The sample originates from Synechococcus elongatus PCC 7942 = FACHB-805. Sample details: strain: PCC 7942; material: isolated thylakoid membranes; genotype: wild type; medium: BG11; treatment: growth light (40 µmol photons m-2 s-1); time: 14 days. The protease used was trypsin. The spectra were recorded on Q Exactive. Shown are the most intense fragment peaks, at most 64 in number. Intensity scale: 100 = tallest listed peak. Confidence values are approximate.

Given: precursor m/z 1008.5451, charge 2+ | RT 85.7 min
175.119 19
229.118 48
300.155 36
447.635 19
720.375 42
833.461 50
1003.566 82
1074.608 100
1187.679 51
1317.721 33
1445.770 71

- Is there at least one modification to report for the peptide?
  No.

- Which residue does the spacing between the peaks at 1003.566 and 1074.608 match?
  They sit 71.042 apart, and that matches alanine (A) (residue mass 71.037).

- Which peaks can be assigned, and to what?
  y1 at 175.119, b2 at 229.118, b3 at 300.155, y6 at 720.375, y7 at 833.461, y9 at 1003.566, y10 at 1074.608, y11 at 1187.679, y13 at 1445.770

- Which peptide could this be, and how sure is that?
  VEATGIEELAGLLAQFQAR
How sure: near certain, 99%
Not ruled out: nothing close

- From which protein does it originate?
  Phospholipid/glycerol acyltransferase (Synpcc7942_1295, Q31NP4), residues 44 to 62 (shared; other genes: 1).